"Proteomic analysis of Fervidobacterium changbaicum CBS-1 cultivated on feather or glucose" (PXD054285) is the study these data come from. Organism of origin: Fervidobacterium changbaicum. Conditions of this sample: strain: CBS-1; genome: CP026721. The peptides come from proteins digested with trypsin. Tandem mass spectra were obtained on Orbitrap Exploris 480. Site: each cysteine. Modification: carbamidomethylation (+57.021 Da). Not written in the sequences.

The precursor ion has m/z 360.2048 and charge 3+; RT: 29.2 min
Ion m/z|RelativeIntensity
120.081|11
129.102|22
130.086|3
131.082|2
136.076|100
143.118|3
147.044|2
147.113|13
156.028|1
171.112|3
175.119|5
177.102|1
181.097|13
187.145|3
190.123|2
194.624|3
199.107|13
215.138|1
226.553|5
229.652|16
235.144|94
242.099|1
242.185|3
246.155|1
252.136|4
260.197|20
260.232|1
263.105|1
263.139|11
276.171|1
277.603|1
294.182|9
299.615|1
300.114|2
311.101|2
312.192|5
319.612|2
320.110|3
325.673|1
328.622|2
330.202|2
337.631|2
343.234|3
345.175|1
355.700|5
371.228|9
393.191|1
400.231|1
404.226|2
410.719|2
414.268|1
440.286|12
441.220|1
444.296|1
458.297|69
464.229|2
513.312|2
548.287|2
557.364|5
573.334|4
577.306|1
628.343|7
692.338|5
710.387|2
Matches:
- GTIPHEVIGR - fair, 80%
Peak labels:
131.082 → a2
175.119 → y1
355.700 → y6++
404.226 → y7++
444.296 → y4
573.334 → y5
710.387 → y6